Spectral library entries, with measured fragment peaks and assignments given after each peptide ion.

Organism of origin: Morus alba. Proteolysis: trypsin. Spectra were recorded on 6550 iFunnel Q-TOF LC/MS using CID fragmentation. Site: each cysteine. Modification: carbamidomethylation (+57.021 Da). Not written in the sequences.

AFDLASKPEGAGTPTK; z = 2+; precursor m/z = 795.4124
70.0632|0.32 [immonium P]; 84.0797|0.09 [immonium K-NH3]; 86.0937|0.11 [immonium L/I]; 136.9883|0.07; 172.1152|0.20; 185.1230|0.28; 216.1305|0.22; 244.1360|0.10; 248.1564|0.08 [y2]; 263.1068|0.05
321.1550|0.06; 327.1979|0.11 [y3-H2O]; 334.1400|1.00 [b3]; 345.2120|0.38 [y3]; 360.1430|0.07; 365.6851|0.16; 371.1963|0.16; 396.2157|0.21; 422.0636|0.09; 430.9302|0.20
440.2097|0.16; 484.2545|0.09 [y10-H2O++]; 501.9197|0.17; 513.2366|0.11; 518.2665|0.11 [b5]; 519.2599|0.27; 524.4772|0.06; 567.2574|0.08; 587.2657|0.16; 594.1970|0.21
605.2894|0.20 [b6]; 607.2654|0.07; 617.3667|0.05; 628.8373|0.14 [y13++]; 629.3607|0.05; 638.1968|0.12; 667.8359|0.16; 686.3598|0.31 [y14++]; 686.8495|0.24; 691.8435|0.09
698.3170|0.08; 739.8304|0.11; 760.3751|0.11 [y8]; 773.9774|0.06; 781.3798|0.12; 797.6045|0.06; 809.3588|0.09; 812.2695|0.07; 839.4033|0.14; 857.4242|0.31 [y9]
857.7851|0.06; 858.4600|0.13; 908.9067|0.17; 947.4932|0.10; 959.8049|0.06; 991.8447|0.15; 1054.5785|0.07; 1072.5315|0.19; 1144.6010|0.21; 1175.5264|0.06
1194.5039|0.09; 1246.6071|0.07; 1418.1949|0.07; 1531.8945|0.07
Match probability: 99%

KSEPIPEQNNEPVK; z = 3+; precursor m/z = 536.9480
56.1479|0.11; 70.0637|0.68 [immonium P]; 72.0788|0.14 [immonium V]; 84.0430|0.14 [immonium E-H2O]; 86.0959|0.68 [immonium L/I]; 87.0552|0.12 [immonium N]; 88.0400|0.14; 110.0679|0.13; 129.0994|0.24; 141.1031|0.23
169.0895|0.11; 172.1171|0.14; 173.0916|0.14 [b3++]; 186.1242|0.48; 203.0637|0.14; 214.1161|0.20; 215.1116|0.19; 215.1765|0.12; 227.1022|0.34 [internal-EP]; 230.2476|0.14
244.1232|0.21; 246.1774|0.17 [y2]; 264.6647|0.26; 299.2538|0.14; 306.1603|0.13; 314.1284|0.13; 320.1797|0.11; 324.1702|0.17; 326.6840|0.32 [b6++]; 329.2000|0.15
343.2285|0.15 [y3]; 373.1703|0.13; 390.2020|0.13; 401.5693|0.16; 406.1971|0.12 [y7-NH3++]; 427.2170|0.12 [internal-SEPI]; 438.1521|0.13; 442.2231|0.18 [b4]; 462.2431|0.12; 495.1904|0.12
510.2306|0.11; 510.7357|0.17; 518.7617|0.15 [y9-H2O++]; 519.2537|0.26 [y9-NH3++]; 519.7453|0.28; 527.3165|0.16 [a5]; 527.7620|1.00 [y9++]; 530.9406|0.25 [prec-H2O+++]; 540.2984|0.13; 555.3116|0.72 [b5]
557.3085|0.11; 601.8568|0.43; 602.3630|0.47; 639.8246|0.12; 654.3307|0.17; 657.3578|0.11; 697.3568|0.40 [y12++]; 697.8442|0.17; 700.3697|0.12 [y6]; 800.4915|0.15
828.4207|0.37 [y7]; 950.4846|0.17; 968.4363|0.13; 1054.5229|0.17 [y9]
Match probability: 99%

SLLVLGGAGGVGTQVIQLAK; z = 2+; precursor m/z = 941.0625
84.0792|0.37 [immonium K-NH3]; 86.0977|0.33 [immonium L/I]; 120.0801|0.18; 127.0563|0.14; 127.0842|0.15; 131.0871|0.14; 147.1103|0.62 [y1]; 148.1156|0.18 [y1 isotope]; 168.0664|0.14; 170.0913|0.15
173.1292|0.23 [a2]; 201.1219|0.74 [b2]; 204.0838|0.20; 212.1388|0.13; 213.1542|0.21; 218.1491|0.50 [y2]; 241.1554|0.14; 269.1808|0.31; 314.2065|0.49 [b3]; 354.1900|0.18
371.2249|0.19; 385.2789|0.18 [a4]; 413.2736|0.90 [b4]; 416.1016|0.14; 452.2896|0.15; 459.2831|0.21 [y4]; 462.2695|0.14; 484.3080|0.13; 498.3591|0.29 [a5]; 508.3529|0.17 [b5-H2O]
526.3572|1.00 [b5]; 539.8157|0.16; 565.3648|0.23 [b6-H2O]; 572.3799|0.16 [y5]; 573.4081|0.18; 583.3837|0.20 [b6]; 640.4144|0.14 [b7]; 668.8598|0.16; 669.7572|0.15; 669.8432|0.20
683.4373|0.26 [a8]; 694.4227|0.15; 706.2957|0.16; 707.6913|0.17; 711.4326|0.45 [b8]; 768.4615|0.31 [b9]; 784.4556|0.23 [y17++]; 790.9219|0.18; 825.4678|0.14 [b10]; 856.7136|0.15
895.0792|0.18; 924.5544|0.39 [b11]; 932.0588|0.25 [prec-H2O++]; 932.5352|0.18 [prec-NH3++]; 934.5000|0.17; 935.4983|0.17; 937.4786|0.13; 957.5730|0.56 [y9]; 958.5381|0.13; 1170.6716|0.60 [y12]
1194.0793|0.14; 1241.7150|0.32 [y13]; 1298.7357|0.23 [y14]; 1355.7587|0.31 [y15]
Match probability: 99%